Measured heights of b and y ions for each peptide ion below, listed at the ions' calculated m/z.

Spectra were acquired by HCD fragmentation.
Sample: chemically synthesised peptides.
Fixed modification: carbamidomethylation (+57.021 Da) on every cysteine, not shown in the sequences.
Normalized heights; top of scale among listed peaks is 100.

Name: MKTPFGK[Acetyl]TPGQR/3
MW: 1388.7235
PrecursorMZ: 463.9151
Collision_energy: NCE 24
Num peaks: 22
175.119 5 y1
229.130 30 y4^2+
260.143 7 b2
279.653 8 y5^2+
360.199 7 y3
361.190 6 b3
364.706 3 y6^2+
393.217 2 y7^2+
416.723 15 b7^2+
457.252 100 y4
458.243 37 b4
466.751 2 y8^2+
467.247 14 b8^2+
515.277 10 y9^2+
515.773 5 b9^2+
558.299 25 y5
565.801 16 y10^2+
605.312 2 b5
629.849 22 y11^2+
785.426 5 y7
832.439 6 b7
933.486 5 b8

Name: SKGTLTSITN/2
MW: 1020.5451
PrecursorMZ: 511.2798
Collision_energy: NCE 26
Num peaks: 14
133.061 90 y1
216.134 9 b2
234.108 100 y2
347.193 4 y3
374.203 7 b4
434.225 7 y4
445.253 19 b9^2+
487.287 14 b5
535.272 9 y5
588.335 20 b6
648.356 3 y6
675.367 24 b7
788.451 69 b8
889.499 60 b9

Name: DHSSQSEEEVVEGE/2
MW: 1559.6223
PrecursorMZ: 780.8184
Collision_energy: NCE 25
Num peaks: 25
148.060 22 y1
205.082 37 y2
253.093 3 b2
334.124 41 y3
427.157 1 b4
433.193 34 y4
450.670 4 b8^2+
515.191 38 b9^2+
532.261 6 y5
555.216 8 b5
564.726 61 b10^2+
614.260 27 b11^2+
642.248 4 b6
661.304 3 y6
678.781 11 b12^2+
707.292 4 b13^2+
771.290 11 b7
790.346 2 y7
900.333 14 b8
1006.421 1 y9
1029.376 61 b9
1128.444 100 b10
1227.512 70 b11
1356.555 18 b12
1413.576 2 b13

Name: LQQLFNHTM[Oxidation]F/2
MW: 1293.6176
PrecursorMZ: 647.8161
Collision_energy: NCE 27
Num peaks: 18
166.086 5 y1
242.150 100 b2
313.122 7 y2
370.208 38 b3
414.169 6 y3
463.215 1 y7^2+
483.293 8 b4
491.759 3 b8^2+
527.245 5 y8^2+
551.228 10 y4
565.277 5 b9^2+
591.274 7 y9^2+
665.271 18 y5
812.340 29 y6
881.463 2 b7
925.424 25 y7
982.510 2 b8
1053.482 35 y8

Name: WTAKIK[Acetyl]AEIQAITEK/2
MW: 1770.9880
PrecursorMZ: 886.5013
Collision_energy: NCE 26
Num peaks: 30
147.113 8 y1
276.155 8 y2
288.134 7 b2
359.171 4 b3
377.203 48 y3
487.266 21 b4
490.287 14 y4
561.324 17 y5
600.350 49 b5
606.343 7 b10^2+
641.861 27 b11^2+
689.383 14 y6
707.419 54 y12^2+
742.938 72 y13^2+
748.927 7 b13^2+
770.456 34 b6
793.462 24 y14^2+
802.467 17 y7
841.493 22 b7
931.509 29 y8
970.536 17 b8
1002.547 64 y9
1083.620 13 b9
1172.652 100 y10
1211.678 18 b10
1282.715 13 b11
1285.736 57 y11
1395.799 29 b12
1413.831 6 y12
1484.868 6 y13

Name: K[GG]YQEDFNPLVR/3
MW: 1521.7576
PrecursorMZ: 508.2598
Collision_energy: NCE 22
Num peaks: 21
136.074 2 immonium Y
175.119 2 y1
242.666 39 y4^2+
274.187 4 y2
299.687 10 y5^2+
373.221 3 y6^2+
387.271 6 y3
389.672 7 b5^2+
406.208 5 b2
463.206 5 b6^2+
484.324 100 y4
520.228 14 b7^2+
534.267 6 b3
598.367 22 y5
663.310 5 b4
745.436 5 y6
778.337 35 b5
860.462 2 y7
925.405 20 b6
989.505 2 y8
1039.448 10 b7

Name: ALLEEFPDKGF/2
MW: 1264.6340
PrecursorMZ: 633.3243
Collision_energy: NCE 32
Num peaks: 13
166.086 43 y1
185.128 69 b2
223.108 2 y2
298.213 18 b3
355.679 4 y6^2+
427.255 6 b4
556.298 5 b5
563.282 2 y5
710.351 100 y6
839.393 26 y7
968.436 26 y8
1081.520 21 y9
1100.562 9 b10

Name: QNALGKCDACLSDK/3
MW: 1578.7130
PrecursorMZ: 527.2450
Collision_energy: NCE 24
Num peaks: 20
147.113 6 y1
243.109 5 b2
262.140 2 y2
311.647 4 y5^2+
314.146 4 b3
347.165 1 y6^2+
349.172 8 y3
427.230 1 b4
462.256 10 y4
479.724 1 b9^2+
484.694 6 y8^2+
548.742 8 y9^2+
577.252 100 y10^2+
622.286 20 y5
633.794 36 y11^2+
669.313 44 y12^2+
693.324 9 y6
726.334 12 y13^2+
808.351 7 y7
968.381 9 y8

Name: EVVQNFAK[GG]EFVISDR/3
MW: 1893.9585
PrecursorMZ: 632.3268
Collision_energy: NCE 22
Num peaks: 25
229.118 22 b2
245.635 3 y4^2+
290.146 6 y2
295.169 11 y5^2+
328.187 7 b3
368.703 11 y6^2+
377.178 31 y3
433.224 4 y7^2+
490.262 100 y4
515.769 4 b8^2+
554.293 26 y8^2+
570.288 8 b5
580.291 8 b9^2+
589.330 68 y5
589.812 22 y9^2+
653.825 8 b10^2+
663.346 15 y10^2+
703.359 17 b11^2+
717.357 6 b6
720.367 43 y11^2+
736.399 38 y6
784.397 31 y12^2+
788.394 7 b7
833.931 79 y13^2+
865.441 26 y7